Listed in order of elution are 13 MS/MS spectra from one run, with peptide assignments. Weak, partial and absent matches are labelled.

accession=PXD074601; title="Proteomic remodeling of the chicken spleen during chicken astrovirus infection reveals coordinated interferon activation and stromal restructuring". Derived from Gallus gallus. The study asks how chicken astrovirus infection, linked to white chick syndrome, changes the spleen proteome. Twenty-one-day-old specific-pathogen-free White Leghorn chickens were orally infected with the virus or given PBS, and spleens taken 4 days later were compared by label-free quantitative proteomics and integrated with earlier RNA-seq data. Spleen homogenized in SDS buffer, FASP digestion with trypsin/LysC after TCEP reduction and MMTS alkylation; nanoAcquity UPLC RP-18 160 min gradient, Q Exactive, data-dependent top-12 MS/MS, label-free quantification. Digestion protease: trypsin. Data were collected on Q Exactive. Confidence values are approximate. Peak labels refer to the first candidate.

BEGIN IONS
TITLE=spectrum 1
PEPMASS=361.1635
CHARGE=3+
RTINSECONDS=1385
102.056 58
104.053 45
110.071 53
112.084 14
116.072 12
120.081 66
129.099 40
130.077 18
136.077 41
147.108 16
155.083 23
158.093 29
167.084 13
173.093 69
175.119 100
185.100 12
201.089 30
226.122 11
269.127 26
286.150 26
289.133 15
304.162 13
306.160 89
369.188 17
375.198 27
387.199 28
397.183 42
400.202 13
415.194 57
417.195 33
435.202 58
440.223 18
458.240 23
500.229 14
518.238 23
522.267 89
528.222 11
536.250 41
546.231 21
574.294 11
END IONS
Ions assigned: 175.119 y1 +R; 306.160 y2 +M; 435.202 y3 +E; 536.250 y4 +T; 286.150 b2 +ER; 415.194 b3 +E; 546.231 b4 +M; 158.093 y1-NH3; 289.133 y2-NH3; 417.195 y3-H2O; 518.238 y4-H2O; 269.127 b2-NH3; 397.183 b3-H2O; 528.222 b4-H2O; 102.056 a1; 387.199 a3; 104.053 M immonium
Match: EREMTEMR (confident)

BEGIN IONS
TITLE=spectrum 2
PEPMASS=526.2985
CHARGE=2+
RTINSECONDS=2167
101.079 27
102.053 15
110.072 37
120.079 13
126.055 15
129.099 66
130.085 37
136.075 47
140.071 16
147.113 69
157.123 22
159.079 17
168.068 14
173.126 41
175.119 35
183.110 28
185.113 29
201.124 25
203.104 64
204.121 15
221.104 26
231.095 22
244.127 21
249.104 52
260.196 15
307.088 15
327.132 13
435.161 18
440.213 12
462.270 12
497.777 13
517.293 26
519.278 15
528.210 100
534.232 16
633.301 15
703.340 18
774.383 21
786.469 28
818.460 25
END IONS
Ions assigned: 147.113 y1 +K; 260.196 y2 +I; 786.469 y8; 462.270 y9++ +H; 130.085 y1-NH3; 435.161 b4-NH3; 534.232 b5-NH3; 633.301 b6-NH3; 703.340 b7-H2O; 774.383 b8-H2O; 517.293 parent-H2O++; 110.072 H immonium
Match: QHADVVAAIK (fairly confident)

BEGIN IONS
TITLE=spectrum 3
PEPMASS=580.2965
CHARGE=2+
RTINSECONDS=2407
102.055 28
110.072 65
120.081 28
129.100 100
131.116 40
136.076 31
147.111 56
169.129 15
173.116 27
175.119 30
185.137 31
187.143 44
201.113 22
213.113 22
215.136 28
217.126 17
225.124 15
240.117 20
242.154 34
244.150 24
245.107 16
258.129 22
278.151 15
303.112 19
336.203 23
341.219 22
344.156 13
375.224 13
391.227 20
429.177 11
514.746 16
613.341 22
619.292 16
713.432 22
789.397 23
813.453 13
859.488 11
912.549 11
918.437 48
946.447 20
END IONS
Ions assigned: 147.111 y1 +K; 375.224 y3 +VE; 619.292 y5 +DE; 789.397 y7 +AV; 918.437 y8 +E; 242.154 b2 +LQ; 514.746 y9-H2O++; 225.124 b2-NH3; 102.055 E immonium
Match: LQEAVDEVEK (confident)

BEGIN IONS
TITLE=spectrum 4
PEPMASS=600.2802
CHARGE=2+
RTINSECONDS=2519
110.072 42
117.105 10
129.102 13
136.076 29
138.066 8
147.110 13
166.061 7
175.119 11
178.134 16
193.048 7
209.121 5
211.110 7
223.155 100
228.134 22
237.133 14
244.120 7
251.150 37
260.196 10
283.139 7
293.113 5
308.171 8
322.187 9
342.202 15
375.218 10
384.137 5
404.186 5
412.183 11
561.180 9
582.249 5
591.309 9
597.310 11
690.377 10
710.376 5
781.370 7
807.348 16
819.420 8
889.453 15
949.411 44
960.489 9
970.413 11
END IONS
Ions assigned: 147.110 y1 +K; 949.411 y8; 251.150 b2 +HI; 129.102 y1-H2O; 223.155 a2; 283.139 int. PAN; 412.183 int. PANE; 561.180 int. PANEC[Methylthio]; 110.072 H immonium
Match: HIPANEC[Methylthio]IEK (tentative)

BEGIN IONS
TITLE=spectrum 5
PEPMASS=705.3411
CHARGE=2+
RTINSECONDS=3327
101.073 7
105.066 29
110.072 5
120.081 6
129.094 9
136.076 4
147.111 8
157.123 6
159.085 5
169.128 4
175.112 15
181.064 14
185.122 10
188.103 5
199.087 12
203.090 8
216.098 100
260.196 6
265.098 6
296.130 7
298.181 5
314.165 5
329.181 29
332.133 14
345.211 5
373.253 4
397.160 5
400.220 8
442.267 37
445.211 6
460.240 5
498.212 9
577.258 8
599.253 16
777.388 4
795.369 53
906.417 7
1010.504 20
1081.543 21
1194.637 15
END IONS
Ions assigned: 147.111 y1 +K; 397.160 y3 +TC[Methylthio]; 498.212 y4 +T; 599.253 y5 +T; 795.369 y7 +PV; 216.098 b2 +SQ; 329.181 b3 +L; 400.220 b4 +A; 906.417 y8-NH3; 188.103 a2
Match: SQLASQPVTTTC[Methylthio]K (confident)

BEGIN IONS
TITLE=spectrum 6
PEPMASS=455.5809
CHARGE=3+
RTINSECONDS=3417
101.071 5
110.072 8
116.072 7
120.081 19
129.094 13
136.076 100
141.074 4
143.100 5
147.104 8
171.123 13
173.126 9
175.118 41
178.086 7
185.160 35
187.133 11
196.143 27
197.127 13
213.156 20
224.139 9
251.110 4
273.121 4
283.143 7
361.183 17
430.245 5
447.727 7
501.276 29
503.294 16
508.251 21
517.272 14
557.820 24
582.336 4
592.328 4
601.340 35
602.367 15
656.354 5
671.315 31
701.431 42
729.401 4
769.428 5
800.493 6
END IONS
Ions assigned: 175.118 y1 +R; 517.272 y5; 501.276 y10++; 557.820 y11++ +L; 601.340 y12++ +S; 656.354 y6-NH3; 769.428 y7-NH3; 592.328 y12-H2O++; 136.076 Y immonium
Match: YSLGSALRPSSAR (fairly confident)

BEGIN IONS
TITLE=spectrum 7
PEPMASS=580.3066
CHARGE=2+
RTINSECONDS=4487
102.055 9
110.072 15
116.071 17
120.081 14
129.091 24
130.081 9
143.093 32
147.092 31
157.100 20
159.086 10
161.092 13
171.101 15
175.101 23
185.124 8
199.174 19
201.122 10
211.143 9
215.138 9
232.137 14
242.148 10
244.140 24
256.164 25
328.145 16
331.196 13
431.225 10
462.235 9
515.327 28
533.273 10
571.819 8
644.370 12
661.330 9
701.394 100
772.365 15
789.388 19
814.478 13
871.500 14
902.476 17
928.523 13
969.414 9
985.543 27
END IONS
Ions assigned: 232.137 y2 +GR; 515.327 y5 +GLL; 644.370 y6 +E; 701.394 y7 +G; 814.478 y8 +I; 871.500 y9 +G; 928.523 y10 +G; 985.543 y11 +G; 102.055 E immonium
Match: SSGGGIGEGLLGR (confident)

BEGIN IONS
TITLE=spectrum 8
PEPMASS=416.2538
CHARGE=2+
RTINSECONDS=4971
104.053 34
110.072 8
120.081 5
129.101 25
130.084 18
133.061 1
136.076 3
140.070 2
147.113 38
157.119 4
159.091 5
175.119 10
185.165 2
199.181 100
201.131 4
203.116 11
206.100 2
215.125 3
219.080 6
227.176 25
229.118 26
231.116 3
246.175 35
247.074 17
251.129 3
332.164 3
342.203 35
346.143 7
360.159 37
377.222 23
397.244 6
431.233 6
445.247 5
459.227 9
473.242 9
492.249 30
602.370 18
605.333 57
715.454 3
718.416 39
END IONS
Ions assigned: 147.113 y1 +K; 377.222 y3 +MV; 492.249 y4 +D; 605.333 y5 +I; 718.416 y6 +L; 227.176 b2 +IL; 129.101 y1-H2O; 130.084 y1-NH3; 199.181 a2; 219.080 int. DM-CO; 229.118 int. ID; 231.116 int. MV; 247.074 int. DM; 342.203 int. LID; 346.143 int. DMV; 360.159 int. IDM; 459.227 int. IDMV; 473.242 int. LIDM; 104.053 M immonium
Match: ILIDMVK (confident)

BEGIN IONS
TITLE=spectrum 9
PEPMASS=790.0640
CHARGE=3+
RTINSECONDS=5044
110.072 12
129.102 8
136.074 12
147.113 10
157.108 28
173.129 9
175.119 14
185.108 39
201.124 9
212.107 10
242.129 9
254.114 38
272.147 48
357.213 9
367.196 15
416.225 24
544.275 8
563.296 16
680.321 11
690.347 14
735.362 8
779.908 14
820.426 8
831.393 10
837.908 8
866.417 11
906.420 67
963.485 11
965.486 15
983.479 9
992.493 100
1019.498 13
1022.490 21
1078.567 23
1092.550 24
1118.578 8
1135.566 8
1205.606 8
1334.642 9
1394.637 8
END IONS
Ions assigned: 147.113 y1 +K; 680.321 y8; 906.420 y10 +PE; 1019.498 y11 +I; 1118.578 y12 +V; 992.493 y20++; 1092.550 y22++ +SL; 544.275 b11++; 129.102 y1-H2O; 983.479 y20-H2O++; 254.114 b3-H2O; 367.196 b4-H2O; 173.129 int. SL-CO; 201.124 int. SL; 110.072 H immonium; 136.074 Y immonium
Match: SPSLPNVTGPHYVIPESSSSAGGK (fairly confident)

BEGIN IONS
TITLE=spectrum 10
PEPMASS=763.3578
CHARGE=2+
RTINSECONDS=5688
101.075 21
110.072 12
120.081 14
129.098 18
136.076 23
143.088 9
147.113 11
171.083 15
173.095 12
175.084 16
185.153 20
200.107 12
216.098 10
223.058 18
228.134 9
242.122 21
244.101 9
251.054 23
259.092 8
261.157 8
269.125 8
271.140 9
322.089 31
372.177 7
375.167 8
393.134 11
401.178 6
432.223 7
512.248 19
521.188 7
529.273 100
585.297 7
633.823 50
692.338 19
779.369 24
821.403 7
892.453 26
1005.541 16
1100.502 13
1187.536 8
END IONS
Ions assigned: 147.113 y1 +K; 261.157 y2 +N; 432.223 y4 +GN; 529.273 y5 +P; 692.338 y6 +Y; 779.369 y7 +S; 892.453 y8 +L; 1005.541 y9 +L; 251.054 b2 +TC[Methylthio]; 322.089 b3 +A; 393.134 b4 +A; 521.188 b5 +Q; 512.248 y5-NH3; 223.058 a2; 269.125 int. PGN; 271.140 int. AAQ; 136.076 Y immonium
Match: TC[Methylthio]AAQLLSYPGNNK (confident)

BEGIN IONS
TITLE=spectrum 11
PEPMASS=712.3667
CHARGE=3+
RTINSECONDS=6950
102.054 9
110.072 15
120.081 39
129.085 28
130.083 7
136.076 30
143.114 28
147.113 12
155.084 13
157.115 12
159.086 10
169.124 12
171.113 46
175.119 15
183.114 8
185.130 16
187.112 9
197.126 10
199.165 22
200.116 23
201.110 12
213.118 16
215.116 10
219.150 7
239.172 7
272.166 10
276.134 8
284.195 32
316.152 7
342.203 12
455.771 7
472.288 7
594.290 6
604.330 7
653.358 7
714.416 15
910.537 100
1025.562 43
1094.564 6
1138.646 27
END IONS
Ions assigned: 147.113 y1 +K; 604.330 y5; 1094.564 y9; 102.054 E immonium; 136.076 Y immonium
Match: AGAASLDVVQEVEYVKEEAK (tentative)

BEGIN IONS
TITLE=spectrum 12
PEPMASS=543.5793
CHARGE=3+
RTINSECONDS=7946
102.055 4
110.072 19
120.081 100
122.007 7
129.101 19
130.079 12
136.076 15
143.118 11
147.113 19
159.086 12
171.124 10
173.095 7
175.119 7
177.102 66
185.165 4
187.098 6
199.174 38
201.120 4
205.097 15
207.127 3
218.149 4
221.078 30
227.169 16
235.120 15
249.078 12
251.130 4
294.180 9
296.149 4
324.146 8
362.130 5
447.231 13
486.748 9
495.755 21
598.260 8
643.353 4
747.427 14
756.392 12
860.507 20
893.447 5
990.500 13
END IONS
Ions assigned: 147.113 y1 +K; 294.180 y2 +F; 756.392 y6; 893.447 y7 +H; 447.231 y7++; 990.500 y8 +P; 495.755 y8++; 205.097 b2 +GF; 129.101 y1-H2O; 486.748 y8-H2O++; 177.102 a2; 235.120 int. PH; 598.260 int. PHTFD; 110.072 H immonium; 120.081 F immonium
Match: GFC[Methylthio]VADPHTFDVFK (fairly confident)

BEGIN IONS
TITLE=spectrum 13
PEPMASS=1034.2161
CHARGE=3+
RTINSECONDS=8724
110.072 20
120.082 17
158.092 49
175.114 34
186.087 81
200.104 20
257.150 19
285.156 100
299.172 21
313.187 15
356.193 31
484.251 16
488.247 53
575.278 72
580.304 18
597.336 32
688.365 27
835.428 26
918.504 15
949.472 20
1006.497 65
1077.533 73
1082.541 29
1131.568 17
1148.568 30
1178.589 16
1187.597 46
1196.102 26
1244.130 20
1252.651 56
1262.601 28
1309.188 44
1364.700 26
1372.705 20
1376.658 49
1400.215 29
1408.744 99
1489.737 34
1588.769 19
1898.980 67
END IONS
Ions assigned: 488.247 y4; 575.278 y5 +S; 688.365 y6 +I; 835.428 y7 +F; 949.472 y8 +N; 1006.497 y9 +G; 1077.533 y10 +A; 1148.568 y11 +A; 1262.601 y12 +N; 1376.658 y13 +N; 1489.737 y14 +I; 1898.980 y18; 1082.541 y21++ +AGH; 1196.102 y23++ +QV; 1252.651 y24++ +I; 1309.188 y25++ +L; 1408.744 y27++ +AQ; 186.087 b2 +NA; 285.156 b3 +V; 356.193 b4 +A; 484.251 b5 +Q; 597.336 b6 +L; 1187.597 y23-NH3++; 1244.130 y24-NH3++; 1364.700 y26-NH3++; 1400.215 y27-NH3++; 580.304 b6-NH3; 158.092 a2; 200.104 int. AQ; 299.172 int. VAQ; 313.187 int. AQL; 110.072 H immonium; 120.082 F immonium
Match: NAVAQLIQVAGHPNVVINNAAGNFISPSER (confident)